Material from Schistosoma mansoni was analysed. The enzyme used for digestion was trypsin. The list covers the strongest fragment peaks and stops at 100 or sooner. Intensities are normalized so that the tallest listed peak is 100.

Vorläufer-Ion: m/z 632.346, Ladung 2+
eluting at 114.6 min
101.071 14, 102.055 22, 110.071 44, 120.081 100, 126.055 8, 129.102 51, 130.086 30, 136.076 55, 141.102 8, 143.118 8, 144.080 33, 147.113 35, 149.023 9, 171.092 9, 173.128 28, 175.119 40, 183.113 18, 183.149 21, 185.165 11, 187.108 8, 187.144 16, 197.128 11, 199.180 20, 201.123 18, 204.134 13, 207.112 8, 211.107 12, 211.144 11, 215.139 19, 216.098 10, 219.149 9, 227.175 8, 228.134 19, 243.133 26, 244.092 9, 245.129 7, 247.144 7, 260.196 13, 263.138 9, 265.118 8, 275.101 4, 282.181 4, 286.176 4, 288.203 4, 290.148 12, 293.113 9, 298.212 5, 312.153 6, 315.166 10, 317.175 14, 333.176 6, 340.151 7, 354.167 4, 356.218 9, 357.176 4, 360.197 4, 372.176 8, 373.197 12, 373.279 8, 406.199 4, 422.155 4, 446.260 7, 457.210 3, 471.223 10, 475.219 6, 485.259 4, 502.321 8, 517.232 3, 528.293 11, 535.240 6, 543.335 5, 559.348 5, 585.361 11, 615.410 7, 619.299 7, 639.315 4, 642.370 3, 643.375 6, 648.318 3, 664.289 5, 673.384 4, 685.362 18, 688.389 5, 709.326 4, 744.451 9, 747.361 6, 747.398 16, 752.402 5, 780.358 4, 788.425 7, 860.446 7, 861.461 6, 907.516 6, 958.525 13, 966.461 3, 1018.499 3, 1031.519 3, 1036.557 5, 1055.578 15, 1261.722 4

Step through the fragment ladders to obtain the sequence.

The precursor at m/z 632.346, charge 2+, has a neutral mass of 1262.677 Da.

y ladder as read from the C-terminus, with water plus a proton (19.018) as the base:
y1 147.113: +128.095 = K
y2 260.196: +113.083 = L/I
y3 373.279: +113.083 = L/I
y4 502.321: +129.042 = E
y5 615.410: +113.089 = L/I
y6 744.451: +129.041 = E
y7 907.516: +163.065 = Y
y8 1036.557: +129.041 = E
The whole peptide (MH+) lies 227.13 above the last y ion, matching a gap, perhaps A + R, or L/I + N, or Q + V

b ladder as read from the N-terminus, with a proton (1.007) as the base:
b2 228.134: +227.127 = a gap, perhaps A + R, or L/I + N, or Q + V
b3 357.176: +129.042 = E

Reading, N- to C-terminus: (227.127 Da)EYELELLK (unresolved stretches are given as masses). I and L are not distinguished.

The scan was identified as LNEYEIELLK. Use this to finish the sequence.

LN accounts for the 227.127 gap (calc. 227.127).
Calculated mass 1262.676 Da; observed 1262.677 Da.

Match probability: 0.99
Explained peaks: 136.076 -> imm(Y) | 129.102 -> y1-H2O | 147.113 -> y1 | 130.086 -> y1-NH3 | 102.055 -> imm(E) | 228.134 -> b2 | 260.196 -> y2 | 211.107 -> b2-NH3 | 744.451 -> y6 | 373.279 -> y3 | 502.321 -> y4 | 340.151 -> b3-NH3 | 615.410 -> y5 | 907.516 -> y7 | 1036.557 -> y8 | 357.176 -> b3